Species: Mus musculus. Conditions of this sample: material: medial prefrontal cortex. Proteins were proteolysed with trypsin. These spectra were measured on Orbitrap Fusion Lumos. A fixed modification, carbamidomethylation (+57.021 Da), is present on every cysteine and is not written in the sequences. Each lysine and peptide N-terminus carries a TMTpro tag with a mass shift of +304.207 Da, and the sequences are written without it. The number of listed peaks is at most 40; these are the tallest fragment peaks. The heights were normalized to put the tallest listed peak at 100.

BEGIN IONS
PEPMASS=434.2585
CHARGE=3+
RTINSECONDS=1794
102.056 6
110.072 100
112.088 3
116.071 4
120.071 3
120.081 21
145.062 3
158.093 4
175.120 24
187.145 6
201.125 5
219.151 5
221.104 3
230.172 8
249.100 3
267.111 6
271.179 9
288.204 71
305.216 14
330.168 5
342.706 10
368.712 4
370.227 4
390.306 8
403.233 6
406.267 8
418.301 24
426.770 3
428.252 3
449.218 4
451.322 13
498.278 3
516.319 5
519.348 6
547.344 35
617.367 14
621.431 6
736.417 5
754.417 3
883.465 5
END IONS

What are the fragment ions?
y1 +R	175.120
y2 +L	288.204
y3 +D	403.233
y4 +I	516.319
y5 +T	617.367
y6 +H	754.417
y7 +E	883.465
b1 +I	418.301
b2 +E	547.344
b3 2+ +H	342.706
y1-NH3	158.093
y2-NH3	271.179
y6-H2O	736.417
y6-H2O 2+	368.712
b6-H2O 2+	498.278
a1	390.306
a2	519.348
parent-H2O 3+	428.252
int EH-H2O	249.100
int EH	267.111
int TID	330.168
immonium E	102.056
immonium H	110.072
immonium R-NH3	112.088
cleaved tag	305.216

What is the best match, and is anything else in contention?
IEHTIDLR
Probability correct: 0.99

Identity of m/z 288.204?
m/z 288.204 is labelled y2, which refers to the last 2 residues (LR), charge 1+.

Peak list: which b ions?
b1, b2 and b3.

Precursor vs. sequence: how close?
Since the calculated m/z is 434.2563, the error works out to +5.0 ppm.